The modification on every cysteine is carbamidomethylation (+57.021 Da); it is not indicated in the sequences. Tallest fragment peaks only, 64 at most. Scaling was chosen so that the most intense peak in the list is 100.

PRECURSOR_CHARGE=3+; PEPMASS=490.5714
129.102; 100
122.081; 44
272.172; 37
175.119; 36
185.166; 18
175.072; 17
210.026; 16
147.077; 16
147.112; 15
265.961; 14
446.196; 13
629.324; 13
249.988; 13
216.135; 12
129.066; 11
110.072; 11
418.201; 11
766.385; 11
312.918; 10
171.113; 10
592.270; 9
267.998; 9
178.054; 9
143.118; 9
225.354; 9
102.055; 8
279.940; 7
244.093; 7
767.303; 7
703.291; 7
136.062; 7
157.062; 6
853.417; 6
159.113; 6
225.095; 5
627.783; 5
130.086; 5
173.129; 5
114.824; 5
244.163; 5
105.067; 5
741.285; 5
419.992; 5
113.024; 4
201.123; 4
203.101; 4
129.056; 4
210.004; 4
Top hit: SKASNESHDLEPR
Confidence: 99%
Modified residues: none
Formula: C59H96N20O24
Calculated monoisotopic mass: 1468.6906 Da
Precursor error: +1.2 ppm
Matched intensity: 25%
Backbone bonds with an ion: 7 of 12
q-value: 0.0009
Protein match: RNA polymerase II transcriptional coactivator SUB1 (SUB1, P54000)
Location: 154-166
Observed mass: 1468.692 Da
Annotation: y1 at 175.119 | y2 at 272.172 | y5 at 629.324 | y6 at 766.385 | y7 at 853.417 | y10²⁺ at 592.270 | y11²⁺ at 627.783 | b2 at 216.135 | E immonium at 102.055 | H immonium at 110.072

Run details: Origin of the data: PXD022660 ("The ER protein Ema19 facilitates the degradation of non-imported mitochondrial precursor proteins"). The study's record names Chlamydomonas reinhardtii and Saccharomyces cerevisiae. Sample conditions: material: cell lysate; medium: full medium with 2% glucose; extract: GFP-Trap co-immunoprecipitation, on-bead tryptic digest. The enzyme used for digestion was trypsin. Spectra were acquired on Q Exactive HF. Note that fragments of known charge are reported as if singly charged.